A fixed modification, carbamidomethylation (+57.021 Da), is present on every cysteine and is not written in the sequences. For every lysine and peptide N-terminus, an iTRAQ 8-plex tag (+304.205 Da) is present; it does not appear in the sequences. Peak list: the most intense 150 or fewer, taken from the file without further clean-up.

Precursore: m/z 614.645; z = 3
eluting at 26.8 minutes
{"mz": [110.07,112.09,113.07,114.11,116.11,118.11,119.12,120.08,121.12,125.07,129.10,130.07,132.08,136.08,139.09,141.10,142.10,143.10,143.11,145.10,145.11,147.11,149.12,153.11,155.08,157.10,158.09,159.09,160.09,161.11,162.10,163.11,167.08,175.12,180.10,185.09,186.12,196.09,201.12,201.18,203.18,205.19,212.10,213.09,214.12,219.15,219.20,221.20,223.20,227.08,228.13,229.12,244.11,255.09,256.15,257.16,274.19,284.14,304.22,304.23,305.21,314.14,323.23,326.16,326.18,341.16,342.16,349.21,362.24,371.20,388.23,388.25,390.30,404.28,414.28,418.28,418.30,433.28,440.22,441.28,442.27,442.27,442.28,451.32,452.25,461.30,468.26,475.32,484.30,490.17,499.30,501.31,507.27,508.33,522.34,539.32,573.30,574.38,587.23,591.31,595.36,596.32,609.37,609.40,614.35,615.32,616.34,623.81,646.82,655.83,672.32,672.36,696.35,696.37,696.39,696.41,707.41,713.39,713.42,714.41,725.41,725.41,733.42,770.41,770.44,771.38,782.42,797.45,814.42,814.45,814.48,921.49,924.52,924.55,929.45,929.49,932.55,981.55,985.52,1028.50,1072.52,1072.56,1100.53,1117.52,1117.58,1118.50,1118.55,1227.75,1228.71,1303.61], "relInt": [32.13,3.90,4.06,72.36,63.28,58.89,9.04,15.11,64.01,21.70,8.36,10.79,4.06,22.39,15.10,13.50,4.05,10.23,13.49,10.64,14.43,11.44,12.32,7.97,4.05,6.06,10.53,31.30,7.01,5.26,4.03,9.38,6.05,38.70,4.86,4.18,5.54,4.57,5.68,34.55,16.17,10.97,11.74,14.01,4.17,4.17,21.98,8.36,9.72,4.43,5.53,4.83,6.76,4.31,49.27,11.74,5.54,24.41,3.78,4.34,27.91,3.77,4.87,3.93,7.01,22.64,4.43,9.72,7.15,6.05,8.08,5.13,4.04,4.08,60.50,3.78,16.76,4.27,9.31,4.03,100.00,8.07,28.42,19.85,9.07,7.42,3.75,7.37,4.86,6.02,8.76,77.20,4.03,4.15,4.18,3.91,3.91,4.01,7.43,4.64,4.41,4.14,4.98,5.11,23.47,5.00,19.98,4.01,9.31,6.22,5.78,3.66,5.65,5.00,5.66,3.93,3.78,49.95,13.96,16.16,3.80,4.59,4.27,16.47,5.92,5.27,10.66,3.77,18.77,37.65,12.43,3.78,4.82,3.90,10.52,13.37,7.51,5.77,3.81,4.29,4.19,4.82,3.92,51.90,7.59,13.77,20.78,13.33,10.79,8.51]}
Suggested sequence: HPWGMDTPDLNVR
Conf.: almost certain, 99%
Modified residues: only the fixed ones
Calculated mass: 1840.9197 Da
Share of listed intensity explained: 43%
Protein match: Nidogen 2 (NID2, A0ABI7WFQ2)
Residues: 468-480
Organism: Felis catus
Precursor neutral mass: 1840.913 Da
Residues whose order the peaks leave open: none
What each peak is:
m/z 110.07: imm H
m/z 112.09: imm R-NH3
m/z 114.11: tag reporter
m/z 116.11: tag reporter
m/z 118.11: tag reporter
m/z 119.12: tag reporter
m/z 121.12: tag reporter
m/z 158.09: y1-NH3
m/z 159.09: imm W
m/z 160.09: imm W iso1
m/z 175.12: y1
m/z 257.16: y2-NH3
m/z 274.19: y2
m/z 305.21: whole tag
m/z 341.16: internal PWG
m/z 371.20: y3-NH3
m/z 388.23: y3
m/z 414.28: a1
m/z 440.22: internal PDLN
m/z 442.27: b1
m/z 484.30: y4-NH3
m/z 501.31: y4
m/z 539.32: b2
m/z 587.23: internal PWGMD
m/z 616.34: y5
m/z 696.37: y6-NH3
m/z 713.39: y6
m/z 725.41: b3
m/z 782.42: b4
m/z 814.45: y7
m/z 929.45: y8
m/z 1028.50: b6
m/z 1100.53: y10-NH3
m/z 1117.52: y10
m/z 1303.61: y11

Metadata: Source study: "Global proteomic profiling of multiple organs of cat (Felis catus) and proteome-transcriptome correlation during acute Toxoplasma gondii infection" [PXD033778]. The specimen is from Felis catus. Conditions of this sample: time: 7 days post-infection. The proteins had been digested by trypsin. The data come from TripleTOF 5600.